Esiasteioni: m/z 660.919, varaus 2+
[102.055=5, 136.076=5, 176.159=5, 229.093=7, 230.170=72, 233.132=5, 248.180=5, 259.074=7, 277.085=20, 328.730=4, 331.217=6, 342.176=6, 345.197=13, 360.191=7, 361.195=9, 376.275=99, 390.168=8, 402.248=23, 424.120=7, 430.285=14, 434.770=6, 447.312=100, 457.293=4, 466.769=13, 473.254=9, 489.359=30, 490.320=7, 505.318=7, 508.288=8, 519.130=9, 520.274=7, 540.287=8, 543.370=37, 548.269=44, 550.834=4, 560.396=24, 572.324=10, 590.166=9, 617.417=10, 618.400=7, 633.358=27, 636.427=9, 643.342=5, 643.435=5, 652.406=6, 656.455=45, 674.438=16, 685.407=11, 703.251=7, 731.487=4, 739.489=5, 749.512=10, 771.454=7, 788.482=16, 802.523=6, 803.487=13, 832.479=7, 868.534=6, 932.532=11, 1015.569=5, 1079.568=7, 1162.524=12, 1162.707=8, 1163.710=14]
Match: [TMT6plex]-DQVLFLK[TMT6plex]
Estimated probability: 99%
PTMs: a TMT 6/10/11-plex tag on the N-terminus and a TMT 6/10/11-plex tag on K7
Formula: C57[13C]8H107N11[15N]2O15
Calculated monoisotopic mass: 1319.8219 Da
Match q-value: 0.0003
Stretches of unproven order: none
Fragment ions: cleaved tag 230.170, b1 345.197, y1 376.275, b2 473.254, y2 489.359, b3 572.324, y3 636.427, precursor-NH3++ 652.406, b4 685.407, y4 749.512, b5 832.479
Apparently also in the isolation window: [TMT6plex]-TVILM[Oxidation]EM[Oxidation]INNIAK[TMT6plex]/3 at m/z 660.72, with b2 430.285, y2 447.312, b3 543.370, y3 560.396, b4 656.455, y4 674.438, y5 788.482, b5 803.487, b6 932.532, b7 1079.568

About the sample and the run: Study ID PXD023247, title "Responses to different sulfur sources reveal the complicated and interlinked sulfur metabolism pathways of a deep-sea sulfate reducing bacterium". Organism of origin: Oceanidesulfovibrio marinus. Conditions of this sample: run type: fraction series; strain: CS1; material: cells. Proteolysis: trypsin. Peptides were fragmented with HCD and the spectra were recorded on Q Exactive Plus.